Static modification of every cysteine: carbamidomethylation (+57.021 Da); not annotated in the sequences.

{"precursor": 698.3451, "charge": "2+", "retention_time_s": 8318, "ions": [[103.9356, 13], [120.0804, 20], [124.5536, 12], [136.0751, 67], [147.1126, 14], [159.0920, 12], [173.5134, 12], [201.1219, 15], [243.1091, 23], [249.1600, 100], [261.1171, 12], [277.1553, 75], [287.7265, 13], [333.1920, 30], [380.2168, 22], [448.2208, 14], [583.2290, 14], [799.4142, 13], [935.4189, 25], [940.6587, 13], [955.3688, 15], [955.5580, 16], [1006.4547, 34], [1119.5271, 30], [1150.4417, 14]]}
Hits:
- LYLADGSVEDWK (0.99)
Modified residues: none
Calculated monoisotopic mass: 1394.6718 Da
Precursor mass error: +2.8 ppm
Explained intensity: 64%
Backbone bonds with an ion: 6 of 11
Taxon: Physcomitrium patens
Observed mass: 1394.676 Da
Fragment matches: 136.0751 immonium Y | 147.1126 y1 | 159.0920 immonium W | 249.1600 a2 | 277.1553 b2 | 333.1920 y2 | 448.2208 y3 | 935.4189 y8 | 1006.4547 y9 | 1119.5271 y10

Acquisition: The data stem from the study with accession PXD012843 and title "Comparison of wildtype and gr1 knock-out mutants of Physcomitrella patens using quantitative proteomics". Species sampled: Physcomitrium patens. Sample conditions: material: protonema; treatment: high light; time: 1 h; mixed genotypes: wild type background (plastid roGFP2 sensor line) and gr1 knockout. Digestion protease: trypsin. MS2 spectra: HCD, acquired on Q Exactive.